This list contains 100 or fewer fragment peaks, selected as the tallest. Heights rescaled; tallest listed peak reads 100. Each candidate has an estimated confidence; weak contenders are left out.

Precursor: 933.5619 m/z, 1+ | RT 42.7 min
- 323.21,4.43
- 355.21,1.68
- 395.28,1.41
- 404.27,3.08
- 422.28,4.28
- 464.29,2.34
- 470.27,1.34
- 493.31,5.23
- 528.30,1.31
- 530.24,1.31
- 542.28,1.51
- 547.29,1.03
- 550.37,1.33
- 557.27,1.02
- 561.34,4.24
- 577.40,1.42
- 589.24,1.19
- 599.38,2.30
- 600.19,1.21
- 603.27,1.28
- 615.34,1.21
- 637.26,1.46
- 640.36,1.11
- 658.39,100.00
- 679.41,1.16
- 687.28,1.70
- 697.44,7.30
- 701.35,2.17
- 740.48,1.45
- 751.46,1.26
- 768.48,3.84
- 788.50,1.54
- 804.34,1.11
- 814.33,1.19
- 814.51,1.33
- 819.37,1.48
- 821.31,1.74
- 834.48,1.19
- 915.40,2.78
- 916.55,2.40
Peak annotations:
int. PPKV	422.28
y4+	464.29
b4+	470.27
int. PPKVA	493.31
y5+	561.34
y6+	658.39
b6+	697.44
a7+	740.48
b7-NH3+	751.46
b7+	768.48
First choice: FKPPKVAF (prob. 99%)
PTMs: none; Chemical formula: C48H72N10O9; Theoretical neutral mass: 932.5484 Da; Precursor error: +6.7 ppm; Share of listed intensity explained: 73%; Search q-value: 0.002; Order not fixed by the main ion series: F1-K2, K5-V6

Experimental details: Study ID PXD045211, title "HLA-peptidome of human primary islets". Sample origin: Homo sapiens. The sample: material: pancreatic islets; clinical group: non-diabetic donor; treatment: none (untreated); extract: HLA class I-bound peptides (W6/32 immunoprecipitation). The spectra come from peptides that were not subjected to protease digestion. Note that the instrument was timsTOF SCP.